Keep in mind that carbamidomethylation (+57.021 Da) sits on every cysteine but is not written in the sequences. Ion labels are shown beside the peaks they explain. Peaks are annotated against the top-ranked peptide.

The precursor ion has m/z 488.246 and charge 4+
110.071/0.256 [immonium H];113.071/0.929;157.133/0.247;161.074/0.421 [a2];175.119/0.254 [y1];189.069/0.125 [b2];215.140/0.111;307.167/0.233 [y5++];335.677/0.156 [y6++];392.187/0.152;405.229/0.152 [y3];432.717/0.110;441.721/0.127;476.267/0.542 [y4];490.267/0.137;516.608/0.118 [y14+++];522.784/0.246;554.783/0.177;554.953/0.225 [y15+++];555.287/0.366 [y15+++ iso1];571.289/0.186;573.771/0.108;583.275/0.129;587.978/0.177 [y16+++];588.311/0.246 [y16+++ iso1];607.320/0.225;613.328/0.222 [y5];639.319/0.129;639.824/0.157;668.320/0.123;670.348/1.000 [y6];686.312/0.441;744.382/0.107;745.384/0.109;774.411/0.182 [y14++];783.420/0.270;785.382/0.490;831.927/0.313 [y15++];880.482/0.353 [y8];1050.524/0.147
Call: GMVDTSRPEPPIGHAMVR
Probability: 0.99
Molecular formula: C82H136N26O25S2 | Calculated mass: 1948.9611 Da | Bond coverage: 9 of 17 | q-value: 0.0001 | From protein: 3-methyl-2-oxobutanoate dehydrogenase subunit beta (bkdB, P9WIS1) | Organism: Mycobacterium tuberculosis | Precursor neutral mass: 1948.955 Da | Order not shown by the fragments: G1-M2, T5-P10, P11-I12, M16-V17

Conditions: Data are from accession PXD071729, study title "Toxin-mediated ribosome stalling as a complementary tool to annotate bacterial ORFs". Species of origin: Mycobacterium tuberculosis H37Rv. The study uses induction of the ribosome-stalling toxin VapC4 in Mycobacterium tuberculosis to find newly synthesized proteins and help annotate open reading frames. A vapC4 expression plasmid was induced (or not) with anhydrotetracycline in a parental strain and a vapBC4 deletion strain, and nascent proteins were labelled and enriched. Proteolysis was carried out with trypsin. Analysis was carried out on Orbitrap Eclipse.